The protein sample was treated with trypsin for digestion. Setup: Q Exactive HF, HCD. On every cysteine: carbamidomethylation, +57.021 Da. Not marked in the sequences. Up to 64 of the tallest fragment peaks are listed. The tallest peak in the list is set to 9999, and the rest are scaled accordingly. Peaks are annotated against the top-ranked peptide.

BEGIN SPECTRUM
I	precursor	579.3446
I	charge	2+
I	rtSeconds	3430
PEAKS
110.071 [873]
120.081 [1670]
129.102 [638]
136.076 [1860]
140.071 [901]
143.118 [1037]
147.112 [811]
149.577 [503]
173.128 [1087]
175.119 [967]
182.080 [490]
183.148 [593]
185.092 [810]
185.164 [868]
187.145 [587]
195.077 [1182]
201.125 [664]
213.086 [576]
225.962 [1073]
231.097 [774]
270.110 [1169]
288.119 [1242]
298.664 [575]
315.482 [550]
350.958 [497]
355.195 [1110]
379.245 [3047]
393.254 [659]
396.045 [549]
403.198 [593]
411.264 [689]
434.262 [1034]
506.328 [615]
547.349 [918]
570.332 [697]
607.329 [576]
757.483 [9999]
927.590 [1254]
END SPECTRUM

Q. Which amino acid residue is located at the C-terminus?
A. K = lysine.

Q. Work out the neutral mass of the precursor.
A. 1156.675 Da, the result of (m/z minus 1.00728) times 2.

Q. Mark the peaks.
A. y1 at 147.112, y4 at 434.262, y5 at 547.349, y7 at 757.483, y7^2 at 379.245, y9 at 927.590, b2 at 231.097, b3 at 288.119, y1-18 at 129.102, b2-18 at 213.086, b3-18 at 270.110, precursor-18^2 at 570.332, internal-LS-28 at 173.128, internal-LS at 201.125, internal-PLLS at 411.264

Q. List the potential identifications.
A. ETGLPLLSLSK - firm

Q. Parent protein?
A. Plectin (pleca, A0A8D3DEN5), residues 3377 to 3387 (other genes whose proteins hold it: 2).

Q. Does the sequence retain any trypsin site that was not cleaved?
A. No missed cleavages.

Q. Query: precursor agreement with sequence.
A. Referenced to the computed m/z of 579.3424, the error is +3.7 ppm.

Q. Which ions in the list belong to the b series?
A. b2 and b3.